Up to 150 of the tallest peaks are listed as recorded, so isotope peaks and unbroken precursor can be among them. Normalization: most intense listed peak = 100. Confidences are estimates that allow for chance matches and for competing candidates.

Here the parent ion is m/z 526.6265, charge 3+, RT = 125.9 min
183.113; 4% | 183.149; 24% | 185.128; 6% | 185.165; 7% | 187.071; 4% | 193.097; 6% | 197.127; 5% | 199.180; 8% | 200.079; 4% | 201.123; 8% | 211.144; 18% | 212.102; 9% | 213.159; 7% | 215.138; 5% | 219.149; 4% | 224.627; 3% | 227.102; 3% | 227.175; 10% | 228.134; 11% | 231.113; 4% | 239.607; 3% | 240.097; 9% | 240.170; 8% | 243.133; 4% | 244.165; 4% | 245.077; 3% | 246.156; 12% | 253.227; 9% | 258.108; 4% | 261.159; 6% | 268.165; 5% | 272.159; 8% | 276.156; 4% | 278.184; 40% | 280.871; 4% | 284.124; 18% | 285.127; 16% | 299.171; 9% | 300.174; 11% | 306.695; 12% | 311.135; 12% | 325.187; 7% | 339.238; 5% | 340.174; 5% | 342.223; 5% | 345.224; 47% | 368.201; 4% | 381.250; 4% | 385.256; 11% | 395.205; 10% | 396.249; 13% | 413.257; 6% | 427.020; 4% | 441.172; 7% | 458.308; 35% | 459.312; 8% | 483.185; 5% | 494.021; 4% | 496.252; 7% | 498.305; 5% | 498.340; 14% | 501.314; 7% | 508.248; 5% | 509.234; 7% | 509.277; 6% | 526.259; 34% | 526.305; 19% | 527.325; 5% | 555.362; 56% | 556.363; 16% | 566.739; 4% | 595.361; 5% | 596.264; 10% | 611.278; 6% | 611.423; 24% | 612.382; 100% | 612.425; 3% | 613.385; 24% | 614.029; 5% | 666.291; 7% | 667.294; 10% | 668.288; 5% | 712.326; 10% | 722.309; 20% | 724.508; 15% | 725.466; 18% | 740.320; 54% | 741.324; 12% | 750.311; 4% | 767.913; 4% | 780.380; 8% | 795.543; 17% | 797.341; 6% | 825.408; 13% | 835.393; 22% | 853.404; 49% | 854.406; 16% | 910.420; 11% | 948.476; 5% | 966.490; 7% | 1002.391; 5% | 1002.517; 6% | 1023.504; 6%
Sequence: GSLHTDELLGPIVAR
Conf.: confident
Formula: C69H116N20O22; Error: +0.2 ppm; Bonds covered: 10 of 14; Protein: Phosphate acetyl/butyryltransferase family protein (CT1085, Q8KDG5); Protein positions: 122-136
Interpreted peaks:
ion	m/z
y_2	246.156
y_3	345.224
y_4	458.308
y_5	555.362
y_5^2	278.184
y_6	612.382
y_6^2	306.695
y_7	725.466
b_4	395.205
b_5	496.252
b_6	611.278
b_7	740.320
b_8	853.404
b_9	966.490
b_10	1023.504
y_6-17	595.361
b_7-18	722.309
b_8-18	835.393
b_9-18	948.476
a_7	712.326
a_8	825.408
int(SL-18)	183.113
int(PI-28)	183.149
int(IV-28)	185.165
int(LL-28)	199.180
int(SL)	201.123
int(PI)	211.144
int(IV)	213.159
int(EL-28)	215.138
int(LL)	227.175
int(EL)	243.133
int(DE)	245.077
int(LGP)	268.165
int(LLGP)	381.250
int(HTDE)	483.185
y_4 iso1	459.312
y_5 iso1	556.363
y_6 iso1	613.385
b_7 iso1	741.324
b_8 iso1	854.406

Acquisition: The sample is from Chlorobaculum tepidum TLS. Protease for the digest: trypsin. Fragmentation method: HCD.